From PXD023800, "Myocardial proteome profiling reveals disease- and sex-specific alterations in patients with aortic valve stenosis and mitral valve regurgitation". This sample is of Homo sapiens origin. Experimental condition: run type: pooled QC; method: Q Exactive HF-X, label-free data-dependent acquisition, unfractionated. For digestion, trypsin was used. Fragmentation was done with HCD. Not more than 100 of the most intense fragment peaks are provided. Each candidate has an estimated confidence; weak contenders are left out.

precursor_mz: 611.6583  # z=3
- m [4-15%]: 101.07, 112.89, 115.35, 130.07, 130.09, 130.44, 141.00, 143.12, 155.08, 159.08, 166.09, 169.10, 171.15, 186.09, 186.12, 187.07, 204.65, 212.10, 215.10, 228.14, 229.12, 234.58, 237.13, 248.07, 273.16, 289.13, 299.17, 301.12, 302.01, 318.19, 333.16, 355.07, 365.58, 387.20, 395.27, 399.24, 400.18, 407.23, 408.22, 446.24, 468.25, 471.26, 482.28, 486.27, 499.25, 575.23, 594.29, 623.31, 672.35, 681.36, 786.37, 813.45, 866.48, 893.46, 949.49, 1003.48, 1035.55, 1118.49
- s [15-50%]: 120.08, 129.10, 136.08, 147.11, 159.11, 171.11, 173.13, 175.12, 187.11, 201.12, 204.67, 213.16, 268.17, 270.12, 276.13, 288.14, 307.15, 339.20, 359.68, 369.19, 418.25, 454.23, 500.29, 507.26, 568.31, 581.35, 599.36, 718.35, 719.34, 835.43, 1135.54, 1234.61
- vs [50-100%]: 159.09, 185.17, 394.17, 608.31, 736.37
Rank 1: LVWTVVDANVQTLSC[Carbamidomethyl]K
Conf.: 0.99
Formula: C81H133N21O25S
Explained intensity: 63%
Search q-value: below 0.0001
Taxon: Homo sapiens
Neutral mass: 1831.953 Da
Peak identities:
101.07	imm Q
129.10	y1-H2O
130.09	y1-NH3
147.11	y1
159.08	internal DA-CO
159.09	imm W
173.13	internal TV-CO
185.17	a2
186.09	internal AN
187.07	internal DA
187.11	internal VD-CO
201.12	internal TV
213.16	b2
215.10	internal VD
228.14	internal VQ
248.07	internal SC[Carbamidomethyl]
270.12	internal WT-H2O
288.14	internal WT
289.13	y2-H2O
301.12	internal DAN
307.15	y2
359.68	y6-H2O^2
369.19	internal VWT-H2O
387.20	internal VWT
394.17	y3
399.24	b3
400.18	internal VDAN
482.28	b4-H2O
486.27	internal VWTV
500.29	b4
507.26	y4
581.35	b5-H2O
599.36	b5
608.31	y5
718.35	y6-H2O
719.34	y6-NH3
736.37	y6
813.45	b7
835.43	y7
866.48	b8-H2O
949.49	y8
1003.48	y9-NH3
1135.54	y10
1234.61	y11